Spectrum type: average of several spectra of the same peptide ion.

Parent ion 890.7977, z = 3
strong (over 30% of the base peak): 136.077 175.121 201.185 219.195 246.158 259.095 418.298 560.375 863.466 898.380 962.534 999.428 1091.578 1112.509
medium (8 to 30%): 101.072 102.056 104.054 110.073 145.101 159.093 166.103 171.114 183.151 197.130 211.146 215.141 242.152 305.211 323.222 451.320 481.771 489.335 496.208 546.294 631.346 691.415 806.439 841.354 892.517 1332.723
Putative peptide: [+304.2054]-LAAMN[+0.9840]GVEIGALLLTGGYEMDAR [99%]
Molecular formula: C109[13C]7H192N29[15N]O37S2 | Theoretical neutral mass: 2669.3711 Da | Bond coverage: 15 of 22 | Protein match: Phosphate acetyltransferase (pta, P0A9M8) | Position in protein: 292-314 | Species: Escherichia coli | Order not fixed by the main ion series: I9-A11, G17-D21
Annotation: 102.056 imm. E; 104.054 imm. M; 136.077 imm. Y; 171.114 internal-IG; 175.121 y1; 197.130 internal-LT-18; 215.141 internal-LT; 242.152 internal-IGA; 246.158 y2; 305.211 intact tag; 418.298 b1; 489.335 b2; 560.375 b3; 691.415 b4; 806.439 b5; 841.354 y7; 863.466 b6; 898.380 y8; 962.534 b7; 999.428 y9; 1091.578 b8; 1112.509 y10; 1332.723 b11

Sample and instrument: Origin (species): Escherichia coli. Note that fragmentation was by HCD.